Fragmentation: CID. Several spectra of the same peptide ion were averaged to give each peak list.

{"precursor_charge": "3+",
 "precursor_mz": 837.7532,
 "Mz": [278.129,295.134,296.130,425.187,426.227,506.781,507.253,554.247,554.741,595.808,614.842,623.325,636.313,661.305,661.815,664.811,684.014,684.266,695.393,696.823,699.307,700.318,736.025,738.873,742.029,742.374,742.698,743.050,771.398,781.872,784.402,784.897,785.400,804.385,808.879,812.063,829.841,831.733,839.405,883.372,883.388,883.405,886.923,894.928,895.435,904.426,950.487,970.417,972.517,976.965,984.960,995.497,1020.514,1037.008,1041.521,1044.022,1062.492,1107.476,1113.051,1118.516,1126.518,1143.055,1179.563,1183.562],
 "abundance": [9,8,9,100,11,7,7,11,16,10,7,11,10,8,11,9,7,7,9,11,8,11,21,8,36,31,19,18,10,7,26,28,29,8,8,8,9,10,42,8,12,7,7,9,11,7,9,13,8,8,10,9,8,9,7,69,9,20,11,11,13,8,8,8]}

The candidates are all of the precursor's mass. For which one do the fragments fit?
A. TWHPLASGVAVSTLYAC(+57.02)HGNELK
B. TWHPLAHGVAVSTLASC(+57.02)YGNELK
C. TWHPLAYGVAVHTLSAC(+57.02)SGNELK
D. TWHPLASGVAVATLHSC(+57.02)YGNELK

D = TWHPLASGVAVATLHSC(+57.02)YGNELK. Matches (b and y ions) = 7 for A, 8 for B, 5 for C and 14 for D.

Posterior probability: 99%
Identified fragments:
425.19: b3
426.23: int(PLASG)
554.25: y9(2+)
595.81: b12(2+)
661.31: y11(2+)
661.82: y11(2+) 13C
696.82: y12(2+)
742.03: y21(3+)
742.37: y21(3+) 13C
742.70: y21(3+) 13C2
771.40: b15(2+)
781.87: y14(2+)
831.73: prec-18(3+)
883.39: y7
894.93: b17(2+)
895.44: b17(2+) 13C
970.42: y8
995.50: y19(2+)
1020.51: b10
1044.02: y20(2+)
1107.48: y9
1126.52: b21(2+)